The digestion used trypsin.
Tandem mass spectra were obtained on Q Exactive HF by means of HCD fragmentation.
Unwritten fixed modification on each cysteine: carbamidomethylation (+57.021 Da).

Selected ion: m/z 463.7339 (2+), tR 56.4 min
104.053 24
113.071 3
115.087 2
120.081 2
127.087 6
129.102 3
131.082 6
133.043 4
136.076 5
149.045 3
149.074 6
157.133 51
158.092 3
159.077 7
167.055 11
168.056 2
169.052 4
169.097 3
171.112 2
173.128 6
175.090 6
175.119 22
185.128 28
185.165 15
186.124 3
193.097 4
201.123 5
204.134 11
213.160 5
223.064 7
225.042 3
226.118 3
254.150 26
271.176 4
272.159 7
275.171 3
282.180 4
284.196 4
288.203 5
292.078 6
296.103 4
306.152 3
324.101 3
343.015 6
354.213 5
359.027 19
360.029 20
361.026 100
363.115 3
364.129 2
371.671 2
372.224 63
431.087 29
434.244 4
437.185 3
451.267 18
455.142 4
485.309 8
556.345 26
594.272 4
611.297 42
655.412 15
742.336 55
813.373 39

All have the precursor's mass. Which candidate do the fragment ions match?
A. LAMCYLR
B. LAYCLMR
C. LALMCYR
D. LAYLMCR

A. Matched ions (b and y): 9 for A, 5 for B, 5 for C and 5 for D.

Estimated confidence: very strong, 99%
Marked peaks: [(104.05, "imm M"), (133.04, "imm C(cam)"), (136.08, "imm Y"), (157.13, "a2"), (158.09, "y1-NH3"), (175.12, "y1"), (185.13, "b2"), (271.18, "y2-NH3"), (288.20, "y2"), (306.15, "y4²⁺"), (363.12, "internal-AMC"), (371.67, "y5²⁺"), (434.24, "y3-NH3"), (437.19, "internal-CYL"), (451.27, "y3"), (455.14, "internal-MCY"), (594.27, "y4-NH3"), (611.30, "y4"), (742.34, "y5"), (813.37, "y6")]